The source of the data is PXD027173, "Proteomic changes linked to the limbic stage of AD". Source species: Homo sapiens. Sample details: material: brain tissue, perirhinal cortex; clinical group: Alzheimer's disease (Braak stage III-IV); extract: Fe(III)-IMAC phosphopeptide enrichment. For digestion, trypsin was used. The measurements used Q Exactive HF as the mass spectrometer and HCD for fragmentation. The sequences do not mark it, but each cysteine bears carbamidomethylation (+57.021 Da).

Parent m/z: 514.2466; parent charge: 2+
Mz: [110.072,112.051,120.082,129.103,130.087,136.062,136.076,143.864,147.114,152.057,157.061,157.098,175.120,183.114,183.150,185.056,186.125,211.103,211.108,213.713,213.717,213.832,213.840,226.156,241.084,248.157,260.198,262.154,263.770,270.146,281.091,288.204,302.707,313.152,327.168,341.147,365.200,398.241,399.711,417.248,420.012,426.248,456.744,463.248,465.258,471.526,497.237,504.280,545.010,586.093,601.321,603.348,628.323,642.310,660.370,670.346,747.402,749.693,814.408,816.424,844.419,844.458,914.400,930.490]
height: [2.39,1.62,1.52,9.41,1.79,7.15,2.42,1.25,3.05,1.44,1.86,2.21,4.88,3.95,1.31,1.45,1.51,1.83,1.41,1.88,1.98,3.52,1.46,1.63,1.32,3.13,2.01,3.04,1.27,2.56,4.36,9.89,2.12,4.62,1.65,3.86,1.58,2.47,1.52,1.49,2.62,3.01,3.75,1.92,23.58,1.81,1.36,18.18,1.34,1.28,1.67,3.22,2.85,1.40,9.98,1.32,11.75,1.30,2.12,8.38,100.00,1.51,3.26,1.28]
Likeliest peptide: LS[Phospho]SGVSEIR
Conf.: high, 99%
Other candidates: none found
Elemental formula: C39H71N12O18P
Mass error: +3.8 ppm
Matched intensity: 35%
Bonds covered: 8 of 8
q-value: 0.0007
Protein: Heat shock protein beta-1 (HSPB1, P04792)
Taxon: Homo sapiens
Neutral mass: 1026.479 Da
Explained peaks: 175.120 [y1]; 183.114 [b2-H3PO4]; 270.146 [b3-H3PO4]; 281.091 [b2]; 288.204 [y2]; 327.168 [b4-H3PO4]; 365.200 [y7-H2O 2+]; 417.248 [y3]; 465.258 [parent-H3PO4 2+]; 504.280 [y4]; 603.348 [y5]; 642.310 [b7-H3PO4]; 660.370 [y6]; 747.402 [y7]; 816.424 [y8-H3PO4]; 914.400 [y8]